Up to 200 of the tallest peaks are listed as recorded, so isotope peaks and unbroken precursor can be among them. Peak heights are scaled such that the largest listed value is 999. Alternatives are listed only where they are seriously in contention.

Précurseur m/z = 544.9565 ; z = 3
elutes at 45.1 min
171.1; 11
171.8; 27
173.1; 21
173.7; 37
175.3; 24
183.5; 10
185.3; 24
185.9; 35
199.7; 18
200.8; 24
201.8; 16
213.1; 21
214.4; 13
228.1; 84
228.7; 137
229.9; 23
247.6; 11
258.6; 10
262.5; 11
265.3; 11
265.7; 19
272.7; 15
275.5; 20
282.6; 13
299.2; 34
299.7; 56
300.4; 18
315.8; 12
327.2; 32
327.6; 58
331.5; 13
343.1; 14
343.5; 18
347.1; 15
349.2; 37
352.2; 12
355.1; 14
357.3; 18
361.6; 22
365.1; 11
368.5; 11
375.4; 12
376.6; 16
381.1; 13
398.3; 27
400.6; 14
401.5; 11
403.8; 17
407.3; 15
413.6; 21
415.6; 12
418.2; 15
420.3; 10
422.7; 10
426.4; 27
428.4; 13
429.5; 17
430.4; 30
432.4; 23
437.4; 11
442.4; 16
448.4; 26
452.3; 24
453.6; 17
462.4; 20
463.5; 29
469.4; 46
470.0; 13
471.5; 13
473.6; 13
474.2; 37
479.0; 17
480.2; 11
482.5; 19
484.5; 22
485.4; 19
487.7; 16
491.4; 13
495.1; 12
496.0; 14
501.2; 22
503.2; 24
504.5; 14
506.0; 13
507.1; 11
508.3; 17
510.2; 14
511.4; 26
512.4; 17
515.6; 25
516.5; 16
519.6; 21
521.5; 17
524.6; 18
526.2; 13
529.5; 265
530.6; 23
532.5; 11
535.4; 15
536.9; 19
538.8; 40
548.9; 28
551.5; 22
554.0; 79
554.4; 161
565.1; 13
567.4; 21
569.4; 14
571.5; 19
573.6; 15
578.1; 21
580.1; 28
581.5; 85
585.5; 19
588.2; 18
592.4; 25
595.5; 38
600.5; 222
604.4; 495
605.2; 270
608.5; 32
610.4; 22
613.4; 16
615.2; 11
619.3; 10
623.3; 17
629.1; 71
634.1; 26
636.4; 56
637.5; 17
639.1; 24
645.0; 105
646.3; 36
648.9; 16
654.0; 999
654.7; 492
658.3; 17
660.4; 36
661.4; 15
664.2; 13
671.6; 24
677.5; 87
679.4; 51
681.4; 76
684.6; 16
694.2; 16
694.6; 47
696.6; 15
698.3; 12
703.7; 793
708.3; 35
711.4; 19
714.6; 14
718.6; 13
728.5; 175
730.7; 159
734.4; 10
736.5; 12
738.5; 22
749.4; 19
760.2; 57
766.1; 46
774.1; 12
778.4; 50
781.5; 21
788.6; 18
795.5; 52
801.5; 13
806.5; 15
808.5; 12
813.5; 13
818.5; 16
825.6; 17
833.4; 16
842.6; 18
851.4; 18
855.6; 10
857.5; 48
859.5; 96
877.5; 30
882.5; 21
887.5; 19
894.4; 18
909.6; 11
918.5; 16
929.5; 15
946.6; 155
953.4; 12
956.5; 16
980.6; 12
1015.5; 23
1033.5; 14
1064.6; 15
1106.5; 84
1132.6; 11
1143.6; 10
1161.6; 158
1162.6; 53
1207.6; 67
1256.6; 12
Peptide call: GGLVVTC(+57.02)SMKAPASVR
Estimated probability: 0.99
Calculated mass: 1631.8487 Da
Share of listed intensity explained: 41%
Cleavages seen: 9 of 15
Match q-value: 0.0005
Protein match: Cytochrome b-c1 complex subunit Rieske, mitochondrial (UQCRFS1, A0A6J0V2W8)
Protein positions: 54-69
Precursor neutral mass: 1631.848 Da
Identified fragments: 228.1 -> b3 | 327.2 -> b4 | 426.4 -> b5 | 529.5 -> y5 | 530.6 -> y5 isotope | 600.5 -> y6 | 604.4 -> y11 2+ | 645.0 -> y12-H2O 2+ | 654.0 -> y12 2+ | 703.7 -> y13 2+ | 728.5 -> y7 | 859.5 -> y8 | 946.6 -> y9 | 1015.5 -> b10-H2O | 1106.5 -> y10 | 1207.6 -> y11

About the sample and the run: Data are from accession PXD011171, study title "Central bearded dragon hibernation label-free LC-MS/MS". Origin (species): Pogona vitticeps. The study profiles transcriptome and proteome changes across the hibernation season in a reptile, the central bearded dragon. Brain, heart and skeletal muscle were taken from three male animals per time point; proteomics compared late hibernation with 2 months post-arousal using label-free quantification. Cleavage enzyme: trypsin. The instrument was Orbitrap Fusion Lumos. MS2 resolution: low (0.5 m/z tolerance).